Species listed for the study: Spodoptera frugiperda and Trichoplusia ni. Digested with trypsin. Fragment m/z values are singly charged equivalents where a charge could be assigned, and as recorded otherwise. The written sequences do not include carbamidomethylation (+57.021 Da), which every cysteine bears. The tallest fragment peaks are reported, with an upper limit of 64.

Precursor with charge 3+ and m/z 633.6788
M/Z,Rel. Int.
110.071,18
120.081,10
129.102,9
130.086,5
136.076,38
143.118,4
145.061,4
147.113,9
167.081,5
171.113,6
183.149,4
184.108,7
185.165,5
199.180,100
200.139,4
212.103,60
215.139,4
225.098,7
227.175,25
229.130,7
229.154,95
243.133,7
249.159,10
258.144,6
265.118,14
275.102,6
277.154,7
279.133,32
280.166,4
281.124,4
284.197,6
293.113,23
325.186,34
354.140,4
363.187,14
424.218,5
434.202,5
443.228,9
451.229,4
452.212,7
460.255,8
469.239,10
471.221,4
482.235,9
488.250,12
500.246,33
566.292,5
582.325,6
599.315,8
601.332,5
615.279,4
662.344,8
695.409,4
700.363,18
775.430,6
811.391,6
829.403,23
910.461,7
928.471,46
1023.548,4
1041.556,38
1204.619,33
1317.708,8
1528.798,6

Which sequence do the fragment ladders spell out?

Precursor m/z 633.6788, charge 3+, neutral mass 1898.015 Da.

Reading the y ions from the C-terminus, with water plus a proton (19.018) as the start:
y1 147.113: +128.095 = K
y3 363.187: +216.074 = a gap that may be D + T, or E + S (this step gives no order)
y4 500.246: +137.059 = H
y5 599.315: +99.069 = V
y6 700.363: +101.048 = T
y7 829.403: +129.040 = E
y8 928.471: +99.068 = V
y9 1041.556: +113.085 = L/I
y10 1204.619: +163.063 = Y
y11 1317.708: +113.089 = L/I
y13 1528.798: +211.090 = a gap that may be N + P (this step gives no order)
MH+ exceeds the last y ion by 370.22, corresponding to an unread stretch

The b ions, taken from the N-terminus, build up from a proton (1.007):
b2 227.175: +226.168 = a gap consistent with L/I + L/I
b3 284.197: +57.022 = G
b 582.325: +298.128 = an unread stretch
b 695.409: +113.084 = L/I

Given the precursor mass, the b ion at 284.197 and the y ion at 1528.798 break bonds that are 87.03 apart: S

Sequence with mass gaps: (226.168 Da)GS(211.090 Da)LYLVETVH(216.074 Da)K. I and L are not distinguished.

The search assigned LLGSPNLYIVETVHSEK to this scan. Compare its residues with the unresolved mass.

LL weighs 226.168, for the gap of 226.168.
PN weighs 211.096, for the gap of 211.090.
SE weighs 216.075, for the gap of 216.074.
The peptide's calculated mass is 1898.015 Da.

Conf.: 0.99
Interpreted peaks: 110.071 = immonium H; 129.102 = y1-H2O; 130.086 = y1-NH3; 136.076 = immonium Y; 143.118 = int LG-CO; 145.061 = int GS; 147.113 = y1; 171.113 = int LG; 184.108 = int PN-CO; 199.180 = a2; 212.103 = int PN; 225.098 = int HS; 227.175 = b2; 249.159 = int LY-CO; 258.144 = y2-H2O; 277.154 = int LY; 284.197 = b3; 325.186 = int PNL; 354.140 = int HSE; 363.187 = y3; 482.235 = y4-H2O; 488.250 = int PNLY; 500.246 = y4; 582.325 = b6; 599.315 = y5; 601.332 = int PNLYI; 695.409 = b7; 700.363 = y6; 811.391 = y7-H2O; 829.403 = y7; 910.461 = y8-H2O; 928.471 = y8; 1023.548 = y9-H2O; 1041.556 = y9; 1204.619 = y10; 1317.708 = y11; 1528.798 = y13